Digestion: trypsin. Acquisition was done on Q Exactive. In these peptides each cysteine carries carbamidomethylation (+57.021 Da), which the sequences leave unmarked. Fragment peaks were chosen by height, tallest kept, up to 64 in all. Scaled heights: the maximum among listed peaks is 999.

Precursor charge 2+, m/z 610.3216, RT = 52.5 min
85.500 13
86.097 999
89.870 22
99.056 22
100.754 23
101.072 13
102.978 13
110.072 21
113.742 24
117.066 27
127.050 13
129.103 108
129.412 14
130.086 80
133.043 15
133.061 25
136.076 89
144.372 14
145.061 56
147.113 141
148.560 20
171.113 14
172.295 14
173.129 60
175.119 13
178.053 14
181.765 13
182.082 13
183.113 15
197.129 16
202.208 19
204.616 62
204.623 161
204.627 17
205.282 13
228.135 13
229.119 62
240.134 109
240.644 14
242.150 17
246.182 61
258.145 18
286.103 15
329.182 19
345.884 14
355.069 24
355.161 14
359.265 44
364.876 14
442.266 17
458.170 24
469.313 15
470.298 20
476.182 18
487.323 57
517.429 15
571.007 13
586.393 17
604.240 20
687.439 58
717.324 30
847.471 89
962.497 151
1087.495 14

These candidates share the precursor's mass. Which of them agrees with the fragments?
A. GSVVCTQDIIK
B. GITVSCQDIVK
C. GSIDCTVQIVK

Candidate C. Ion matches (b and y): 2 for A, 4 for B and 10 for C.

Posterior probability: 99%
Assignments:
mz,ion
86.10,imm L/I
101.07,imm Q
117.07,a2
127.05,b2-H2O
129.10,y1-H2O
130.09,y1-NH3
133.04,imm C(cam)
145.06,b2
147.11,y1
228.14,int(VQ)
229.12,int(ID)
240.13,b3-H2O
242.15,int(QI)
246.18,y2
258.15,b3
329.18,int(TVQ)
355.16,b4-H2O
359.27,y3
442.27,int(TVQI)
469.31,y4-H2O
470.30,y4-NH3
476.18,int(SIDC)
487.32,y4
586.39,y5
687.44,y6
847.47,y7
962.50,y8